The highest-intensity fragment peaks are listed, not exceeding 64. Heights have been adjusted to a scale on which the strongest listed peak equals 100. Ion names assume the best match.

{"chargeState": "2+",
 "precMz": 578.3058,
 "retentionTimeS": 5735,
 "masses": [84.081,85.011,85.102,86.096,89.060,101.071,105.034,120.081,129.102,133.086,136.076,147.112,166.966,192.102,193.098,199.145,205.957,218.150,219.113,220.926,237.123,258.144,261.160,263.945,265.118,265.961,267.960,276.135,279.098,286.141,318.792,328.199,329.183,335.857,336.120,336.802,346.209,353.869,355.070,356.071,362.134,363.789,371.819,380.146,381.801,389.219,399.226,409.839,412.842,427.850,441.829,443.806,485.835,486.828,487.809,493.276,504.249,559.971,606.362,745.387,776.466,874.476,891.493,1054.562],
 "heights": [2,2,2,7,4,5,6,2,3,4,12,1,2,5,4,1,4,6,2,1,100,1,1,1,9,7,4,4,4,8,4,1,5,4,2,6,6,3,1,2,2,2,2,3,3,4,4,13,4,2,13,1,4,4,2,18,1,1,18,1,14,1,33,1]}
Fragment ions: y1 +K (147.112) | y2 +A (218.150) | y3 +Q (346.209) | y4 +F (493.276) | y5 +I (606.362) | y7 +GI (776.466) | y8 +D (891.493) | y9 +Y (1054.562) | b2 +TY (265.118) | b3 +D (380.146) | y1-H2O (129.102) | y3-H2O (328.199) | y3-NH3 (329.183) | b3-H2O (362.134) | a2 (237.123) | internal-IF (261.160) | internal-FQ (276.135) | internal-YD (279.098) | internal-DGI (286.141) | internal-YDG (336.120) | internal-IFQ (389.219) | internal-DGII (399.226) | immonium K-NH3 (84.081) | immonium L/I (86.096) | immonium Q (101.071) | immonium F (120.081) | immonium Y (136.076)
Top candidate: TYDGIIFQAK (confidence 0.99)
Modifications: none
Chemical formula: C54H82N12O16
Monoisotopic mass: 1154.5972 Da
Backbone bonds with an ion: 8 of 9
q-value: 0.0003
Measured neutral mass: 1154.597 Da

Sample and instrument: Species in the dataset: Leishmania tarentolae and Trypanosoma cruzi strain CL Brener. Proteins precipitated with ammonium acetate in methanol, trypsin digested, analysed by nanoLC-MS/MS on a Q Exactive Plus with EASY-nLC 1000. Cleavage enzyme: trypsin.